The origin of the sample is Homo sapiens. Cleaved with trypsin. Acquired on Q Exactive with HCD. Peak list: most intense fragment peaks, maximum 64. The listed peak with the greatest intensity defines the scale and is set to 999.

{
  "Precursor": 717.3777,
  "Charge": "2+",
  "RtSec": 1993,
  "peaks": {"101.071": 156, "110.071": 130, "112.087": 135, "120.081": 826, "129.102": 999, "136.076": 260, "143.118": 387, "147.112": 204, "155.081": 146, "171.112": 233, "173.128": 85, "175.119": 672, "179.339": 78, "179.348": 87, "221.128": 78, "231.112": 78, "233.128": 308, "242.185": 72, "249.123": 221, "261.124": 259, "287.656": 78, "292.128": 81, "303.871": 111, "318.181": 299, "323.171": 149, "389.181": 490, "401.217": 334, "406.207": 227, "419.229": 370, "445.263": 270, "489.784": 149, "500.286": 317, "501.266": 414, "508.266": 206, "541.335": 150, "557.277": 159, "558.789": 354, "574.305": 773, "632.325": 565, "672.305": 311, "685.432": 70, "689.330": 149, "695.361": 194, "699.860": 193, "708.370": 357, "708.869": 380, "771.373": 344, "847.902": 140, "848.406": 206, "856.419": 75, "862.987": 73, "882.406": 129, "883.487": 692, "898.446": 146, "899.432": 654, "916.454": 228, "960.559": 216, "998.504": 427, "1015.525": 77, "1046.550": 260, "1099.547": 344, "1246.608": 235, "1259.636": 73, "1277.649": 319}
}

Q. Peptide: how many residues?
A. 12 residues long.

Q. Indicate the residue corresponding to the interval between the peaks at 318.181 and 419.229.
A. Delta = 101.048; match: threonine (T) (residue mass 101.048).

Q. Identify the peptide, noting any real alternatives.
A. GIFTVQVDENRR
Assignment confidence: 99%

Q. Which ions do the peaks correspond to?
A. 101.071 imm Q, 112.087 imm R-NH3, 120.081 imm F, 143.118 a2, 171.112 b2, 175.119 y1, 221.128 FT-CO internal, 231.112 FT-H2O internal, 249.123 FT internal, 318.181 b3, 401.217 b4-H2O, 419.229 b4, 445.263 y3, 500.286 b5-H2O, 508.266 y8++, 557.277 y4-NH3, 558.789 y9++, 574.305 y4, 632.325 y10++, 672.305 y5-NH3, 689.330 y5, 708.370 p-H2O++, 708.869 p-NH3++, 771.373 y6-NH3, 898.446 y7-H2O, 899.432 y7-NH3, 916.454 y7, 998.504 y8-NH3, 1015.525 y8, 1099.547 y9-NH3, 1246.608 y10-NH3, 1259.636 b11

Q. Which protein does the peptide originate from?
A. Laminin subunit alpha-2 (LAMA2, P24043), residues 2633 to 2644.

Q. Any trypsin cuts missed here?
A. Missed after R11; count 1.